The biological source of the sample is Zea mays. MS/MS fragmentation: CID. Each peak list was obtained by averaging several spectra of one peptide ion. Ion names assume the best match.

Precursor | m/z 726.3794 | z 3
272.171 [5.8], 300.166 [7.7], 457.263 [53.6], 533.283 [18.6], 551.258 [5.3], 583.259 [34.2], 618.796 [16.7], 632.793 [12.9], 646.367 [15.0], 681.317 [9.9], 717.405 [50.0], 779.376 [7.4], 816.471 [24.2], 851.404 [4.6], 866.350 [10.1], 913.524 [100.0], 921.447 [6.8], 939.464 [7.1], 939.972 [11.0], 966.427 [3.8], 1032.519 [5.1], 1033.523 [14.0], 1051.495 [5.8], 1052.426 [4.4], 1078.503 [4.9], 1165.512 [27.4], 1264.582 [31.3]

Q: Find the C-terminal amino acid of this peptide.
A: It is lysine (K).

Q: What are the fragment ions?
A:
y5: 533.283
y6 +L: 646.367
y7 +A: 717.405
y8 +V: 816.471
y9 +P: 913.524
y9++: 457.263
y18++: 939.464
y19++ +W: 1032.519
b2 +LW: 300.166
b6: 779.376
b8 +AA: 921.447
b10 +ED: 1165.512
b10++: 583.259
b11 +V: 1264.582
b11++: 632.793
b12++ +P: 681.317
a2: 272.171
y18++ isotope: 939.972

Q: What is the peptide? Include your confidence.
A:
1) LWDINHAAEDVPVALN[Deamidated]GTLK | near certain, 99%

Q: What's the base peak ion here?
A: m/z: 913.524 | Ion: y9 | Description: the last 9 residues (PVALNGTLK), charge 1+

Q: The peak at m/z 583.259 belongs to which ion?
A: Ion b10++ is the peak at m/z 583.259: the first 10 residues (LWDINHAAED), charge 2+.

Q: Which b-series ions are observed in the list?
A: b2, b6, b8, b10, b11 and b12.